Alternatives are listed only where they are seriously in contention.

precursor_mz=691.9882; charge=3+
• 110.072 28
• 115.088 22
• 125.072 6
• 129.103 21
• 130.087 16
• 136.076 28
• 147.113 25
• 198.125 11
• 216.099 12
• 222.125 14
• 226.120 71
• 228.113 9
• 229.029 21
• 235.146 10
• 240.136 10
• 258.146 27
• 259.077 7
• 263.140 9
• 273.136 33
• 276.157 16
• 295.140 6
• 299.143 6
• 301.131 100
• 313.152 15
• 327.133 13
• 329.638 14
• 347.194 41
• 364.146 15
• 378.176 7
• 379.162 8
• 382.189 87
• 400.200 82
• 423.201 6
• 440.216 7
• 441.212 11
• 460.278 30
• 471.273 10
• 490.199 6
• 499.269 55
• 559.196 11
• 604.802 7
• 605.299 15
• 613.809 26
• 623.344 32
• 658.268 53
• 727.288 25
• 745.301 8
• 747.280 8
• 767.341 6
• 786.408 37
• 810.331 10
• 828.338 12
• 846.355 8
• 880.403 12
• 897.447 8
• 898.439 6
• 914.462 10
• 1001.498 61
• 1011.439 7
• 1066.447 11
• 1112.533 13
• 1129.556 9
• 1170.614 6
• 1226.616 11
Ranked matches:
#1 HYVVC[+57.0215]STPQSQYYLAEK isolated at M+1 (very likely, 90%)
Modifications: carbamidomethylation on C5
Formula: C93H137N23O29S
Calculated monoisotopic mass: 2071.9673 Da
Residues the ladder does not order: H1-Y2, C5-T7
Annotation: y1 147.113, y2 276.157, y3 347.194, y4 460.278, y5 623.344, y6 786.408, y7 914.462, y8 1001.498, y9 1129.556, y10 1226.616, y10²⁺ 613.809, b2 301.131, b3 400.200, b4 499.269, y1-H2O 129.103, y1-NH3 130.087, y2-H2O 258.146, y7-NH3 897.447, y9-NH3 1112.533, y10-H2O²⁺ 604.802, y10-NH3²⁺ 605.299, b3-H2O 382.189, a2 273.136, a4 471.273, int. PQ-CO 198.125, int. QS 216.099, int. PQ 226.120, int. YV-CO 235.146, int. YV 263.140, int. PQS-H2O 295.140, int. YY-CO 299.143, int. PQS 313.152, int. YY 327.133, int. SQY 379.162, int. YYL 440.216, int. PQSQ 441.212, int. PQSQYY 767.341, imm(H) 110.072, imm(Y) 136.076

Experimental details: Sample species: Homo sapiens. Proteolysis: trypsin. Peptide fragmentation: HCD.